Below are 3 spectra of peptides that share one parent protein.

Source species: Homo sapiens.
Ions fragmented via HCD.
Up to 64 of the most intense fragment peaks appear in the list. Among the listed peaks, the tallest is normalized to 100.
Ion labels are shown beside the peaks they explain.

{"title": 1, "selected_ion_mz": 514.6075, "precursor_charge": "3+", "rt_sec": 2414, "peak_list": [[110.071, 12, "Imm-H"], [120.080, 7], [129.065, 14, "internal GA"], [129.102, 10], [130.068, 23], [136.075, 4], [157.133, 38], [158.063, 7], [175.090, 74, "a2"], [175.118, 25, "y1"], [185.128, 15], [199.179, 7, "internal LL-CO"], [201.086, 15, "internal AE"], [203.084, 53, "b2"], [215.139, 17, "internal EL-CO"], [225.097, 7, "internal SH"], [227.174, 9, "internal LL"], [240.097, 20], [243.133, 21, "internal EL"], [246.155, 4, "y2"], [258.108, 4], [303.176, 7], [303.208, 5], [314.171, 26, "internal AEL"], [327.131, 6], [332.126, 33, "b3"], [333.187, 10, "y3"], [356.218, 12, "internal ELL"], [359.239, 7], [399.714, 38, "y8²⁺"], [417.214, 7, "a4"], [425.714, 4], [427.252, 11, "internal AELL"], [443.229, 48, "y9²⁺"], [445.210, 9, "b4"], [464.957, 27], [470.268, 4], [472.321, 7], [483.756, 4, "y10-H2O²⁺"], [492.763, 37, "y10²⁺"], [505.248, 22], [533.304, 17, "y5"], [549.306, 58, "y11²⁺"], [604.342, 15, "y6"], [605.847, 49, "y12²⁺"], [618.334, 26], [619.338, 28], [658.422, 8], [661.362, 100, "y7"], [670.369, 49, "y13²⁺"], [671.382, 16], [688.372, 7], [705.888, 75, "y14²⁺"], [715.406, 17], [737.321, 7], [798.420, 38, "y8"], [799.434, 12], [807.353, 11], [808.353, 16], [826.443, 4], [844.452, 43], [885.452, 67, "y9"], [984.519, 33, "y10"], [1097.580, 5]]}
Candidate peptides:
1. MAELLVSHGASLSAR	99%

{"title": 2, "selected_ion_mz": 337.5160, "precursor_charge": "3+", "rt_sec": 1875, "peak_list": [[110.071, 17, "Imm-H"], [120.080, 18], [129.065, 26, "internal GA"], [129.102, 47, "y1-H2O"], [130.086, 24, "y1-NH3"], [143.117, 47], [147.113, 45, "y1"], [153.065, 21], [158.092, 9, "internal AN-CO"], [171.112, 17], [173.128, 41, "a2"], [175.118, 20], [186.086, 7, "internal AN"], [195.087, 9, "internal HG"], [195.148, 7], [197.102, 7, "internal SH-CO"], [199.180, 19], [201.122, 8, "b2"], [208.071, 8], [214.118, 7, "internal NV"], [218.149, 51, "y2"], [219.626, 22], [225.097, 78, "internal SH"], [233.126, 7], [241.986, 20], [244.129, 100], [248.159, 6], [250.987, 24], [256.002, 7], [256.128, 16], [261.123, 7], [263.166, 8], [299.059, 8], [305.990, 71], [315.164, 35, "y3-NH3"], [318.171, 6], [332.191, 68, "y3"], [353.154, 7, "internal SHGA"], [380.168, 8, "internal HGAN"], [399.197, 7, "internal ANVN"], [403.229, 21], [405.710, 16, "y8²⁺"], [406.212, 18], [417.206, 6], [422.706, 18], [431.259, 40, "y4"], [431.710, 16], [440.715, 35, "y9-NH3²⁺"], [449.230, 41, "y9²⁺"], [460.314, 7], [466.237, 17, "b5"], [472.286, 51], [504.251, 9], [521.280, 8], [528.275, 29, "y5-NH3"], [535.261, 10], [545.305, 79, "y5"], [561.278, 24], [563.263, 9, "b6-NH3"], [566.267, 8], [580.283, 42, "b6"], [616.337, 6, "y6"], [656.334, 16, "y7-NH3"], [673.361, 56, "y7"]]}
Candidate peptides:
1. LSHGANVNAK	99%

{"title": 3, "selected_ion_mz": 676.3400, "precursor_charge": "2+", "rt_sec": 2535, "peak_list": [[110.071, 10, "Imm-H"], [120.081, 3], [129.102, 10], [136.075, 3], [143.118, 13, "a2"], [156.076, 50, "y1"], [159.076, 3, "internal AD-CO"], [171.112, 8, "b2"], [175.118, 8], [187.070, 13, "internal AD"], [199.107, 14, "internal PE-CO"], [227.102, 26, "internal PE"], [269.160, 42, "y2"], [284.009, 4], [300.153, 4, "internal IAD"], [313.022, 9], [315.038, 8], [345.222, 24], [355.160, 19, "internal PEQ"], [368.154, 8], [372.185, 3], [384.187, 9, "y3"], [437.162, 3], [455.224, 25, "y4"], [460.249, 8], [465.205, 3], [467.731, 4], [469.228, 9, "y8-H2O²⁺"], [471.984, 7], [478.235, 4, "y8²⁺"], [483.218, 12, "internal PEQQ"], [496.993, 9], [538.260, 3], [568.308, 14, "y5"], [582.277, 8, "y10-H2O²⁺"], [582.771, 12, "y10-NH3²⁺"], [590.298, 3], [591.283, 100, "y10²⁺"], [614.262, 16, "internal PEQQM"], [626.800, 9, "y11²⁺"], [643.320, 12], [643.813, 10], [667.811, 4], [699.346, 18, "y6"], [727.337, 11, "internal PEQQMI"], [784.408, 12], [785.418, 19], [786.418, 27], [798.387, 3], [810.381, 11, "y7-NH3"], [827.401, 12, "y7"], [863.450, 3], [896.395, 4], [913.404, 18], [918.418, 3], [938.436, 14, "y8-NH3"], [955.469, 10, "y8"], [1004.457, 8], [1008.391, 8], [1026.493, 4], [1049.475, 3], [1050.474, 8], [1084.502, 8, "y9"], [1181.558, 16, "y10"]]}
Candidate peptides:
1. VAPEQQMIADIH	90%

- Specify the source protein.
  Protein phosphatase 1 regulatory inhibitor subunit 16B (PPP1R16B, Q96T49).

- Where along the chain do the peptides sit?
  LSHGANVNAK (121-130), VAPEQQMIADIH (202-213), MAELLVSHGASLSAR (277-291).

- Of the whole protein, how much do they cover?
  Residues covered: 37; residues in the protein: 567; coverage: 7%.